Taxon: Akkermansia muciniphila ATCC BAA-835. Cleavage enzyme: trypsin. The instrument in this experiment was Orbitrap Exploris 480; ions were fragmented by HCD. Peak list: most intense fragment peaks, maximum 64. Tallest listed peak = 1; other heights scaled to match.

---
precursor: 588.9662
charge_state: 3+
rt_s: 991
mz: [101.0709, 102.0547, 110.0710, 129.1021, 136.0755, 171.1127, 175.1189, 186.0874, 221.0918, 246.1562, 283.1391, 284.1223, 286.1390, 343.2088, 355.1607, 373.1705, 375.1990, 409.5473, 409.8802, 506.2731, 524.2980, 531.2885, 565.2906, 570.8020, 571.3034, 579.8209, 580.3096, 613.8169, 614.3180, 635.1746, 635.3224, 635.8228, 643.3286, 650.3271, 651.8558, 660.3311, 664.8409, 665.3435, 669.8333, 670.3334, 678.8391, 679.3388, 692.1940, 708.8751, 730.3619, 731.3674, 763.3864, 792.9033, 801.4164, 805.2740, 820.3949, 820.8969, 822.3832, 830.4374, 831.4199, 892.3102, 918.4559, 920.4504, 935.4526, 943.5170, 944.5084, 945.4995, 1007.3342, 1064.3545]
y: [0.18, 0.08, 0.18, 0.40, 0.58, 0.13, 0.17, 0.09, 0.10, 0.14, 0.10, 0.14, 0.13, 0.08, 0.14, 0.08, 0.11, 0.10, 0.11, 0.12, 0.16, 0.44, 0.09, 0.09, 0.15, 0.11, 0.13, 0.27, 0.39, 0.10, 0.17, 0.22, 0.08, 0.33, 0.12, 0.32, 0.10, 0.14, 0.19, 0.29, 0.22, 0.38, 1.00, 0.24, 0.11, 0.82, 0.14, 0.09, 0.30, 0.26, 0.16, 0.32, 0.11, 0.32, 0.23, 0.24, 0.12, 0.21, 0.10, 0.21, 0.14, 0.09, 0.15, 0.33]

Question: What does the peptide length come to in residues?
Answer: Residue count: 17.

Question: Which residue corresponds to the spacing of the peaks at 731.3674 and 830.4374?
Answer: The gap amounts to 99.0700; the matching residue is valine (V) at residue mass 99.0684.

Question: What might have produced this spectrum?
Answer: YGQNSSGKLVAEGVEAR
Assignment confidence: 0.99
Other candidates: none

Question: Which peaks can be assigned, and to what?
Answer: y(7) = 731.37, immonium Y = 136.08, y(5) = 531.29, y(6) = 660.33, y(8) = 830.44, y(16)++ = 801.42, y(14)++ = 708.88, y(9) = 943.52, immonium Q = 101.07, y(1) = 175.12, y(2) = 246.16, internal-EGV = 286.14, y(13)++ = 651.86, y(3) = 375.20, b(9) = 935.45, b(2) = 221.09, y(16)-NH3++ = 792.90, immonium E = 102.05
Another precursor seems to contribute: RKPSCRPVSEESPADAPGQLTSHYAPR, 5+, precursor 588.09. Ions: y(3) = 343.21, y(4) = 506.27, y(5) = 643.33, y(6) = 730.36